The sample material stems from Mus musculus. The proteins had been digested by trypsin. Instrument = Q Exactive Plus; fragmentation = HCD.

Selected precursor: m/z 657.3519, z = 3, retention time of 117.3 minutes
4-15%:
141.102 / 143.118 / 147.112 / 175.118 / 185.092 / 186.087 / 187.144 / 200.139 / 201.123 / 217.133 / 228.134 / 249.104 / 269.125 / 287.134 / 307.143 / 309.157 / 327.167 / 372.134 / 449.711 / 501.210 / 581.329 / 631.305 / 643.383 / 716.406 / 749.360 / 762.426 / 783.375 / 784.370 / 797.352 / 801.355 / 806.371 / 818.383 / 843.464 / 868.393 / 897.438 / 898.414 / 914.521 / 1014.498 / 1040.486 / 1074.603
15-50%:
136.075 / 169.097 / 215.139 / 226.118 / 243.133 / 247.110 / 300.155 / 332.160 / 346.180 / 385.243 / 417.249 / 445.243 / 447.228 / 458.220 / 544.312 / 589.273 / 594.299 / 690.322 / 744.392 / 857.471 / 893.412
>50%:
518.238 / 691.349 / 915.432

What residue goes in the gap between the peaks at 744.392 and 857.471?
They sit 113.079 apart, and that matches leucine or isoleucine (L/I) (residue mass 113.084).

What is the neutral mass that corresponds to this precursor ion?
Subtract 1.00728 from the m/z and multiply the result by 3: 1969.034 Da.

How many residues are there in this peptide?
The peptide has 18 residues.

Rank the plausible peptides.
LEGIPAYIVVPQTAPNC[Carbamidomethyl]K
Certainty: 99%
Other candidates: none close

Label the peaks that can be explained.
imm(Y) at 136.08, internal PA-CO at 141.10, y1 at 147.11, internal PA at 169.10, a2 at 215.14, internal PQ at 226.12, b2 at 243.13, b3 at 300.16, y2 at 307.14, internal PQT-H2O at 309.16, internal PQT at 327.17, internal PAY at 332.16, internal PNC[Carbamidomethyl] at 372.13, internal IPAY at 445.24, y8-NH3(2+) at 449.71, y8(2+) at 458.22, y4-NH3 at 501.21, y4 at 518.24, internal PAYIV at 544.31, b6 at 581.33, y5 at 589.27, internal PAYIVV at 643.38, y6 at 690.32, b7 at 744.39, y7-NH3 at 801.36, y7 at 818.38, b8 at 857.47, y8-NH3 at 898.41, y8 at 915.43, y9 at 1014.50

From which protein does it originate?
Serine racemase (Srr, Q9QZX7), residues 97 to 114.

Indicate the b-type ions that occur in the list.
b2, b3, b6, b7 and b8.